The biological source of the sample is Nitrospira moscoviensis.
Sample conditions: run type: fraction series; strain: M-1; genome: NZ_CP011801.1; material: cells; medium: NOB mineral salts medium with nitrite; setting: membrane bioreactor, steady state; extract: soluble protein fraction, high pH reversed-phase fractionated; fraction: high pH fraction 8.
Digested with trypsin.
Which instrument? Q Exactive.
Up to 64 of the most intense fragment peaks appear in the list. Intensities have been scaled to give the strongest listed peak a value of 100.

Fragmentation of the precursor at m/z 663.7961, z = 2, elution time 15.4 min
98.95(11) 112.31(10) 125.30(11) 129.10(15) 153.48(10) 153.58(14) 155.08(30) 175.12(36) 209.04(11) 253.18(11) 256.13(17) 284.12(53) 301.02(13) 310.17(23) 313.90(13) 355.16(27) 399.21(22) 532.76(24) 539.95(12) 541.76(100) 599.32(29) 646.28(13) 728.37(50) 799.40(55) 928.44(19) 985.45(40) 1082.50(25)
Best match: EDPGEAETVSHR [0.99]
Mods: none
Theoretical neutral mass: 1325.5848 Da
Precursor error: -5.4 ppm
Share of listed intensity explained: 74%
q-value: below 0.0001
Organism: Nitrospira moscoviensis
Measured neutral mass: 1325.578 Da
Residues whose order the peaks leave open: E1-D2, T8-V9, S10-H11
Fragment matches: {"int PG": 155.08, "y1": 175.12, "int PGE": 284.12, "int PGEA": 355.16, "y3": 399.21, "y10-H2O 2+": 532.76, "y10 2+": 541.76, "y5": 599.32, "y6": 728.37, "y7": 799.40, "y8": 928.44, "y9": 985.45, "y10": 1082.50}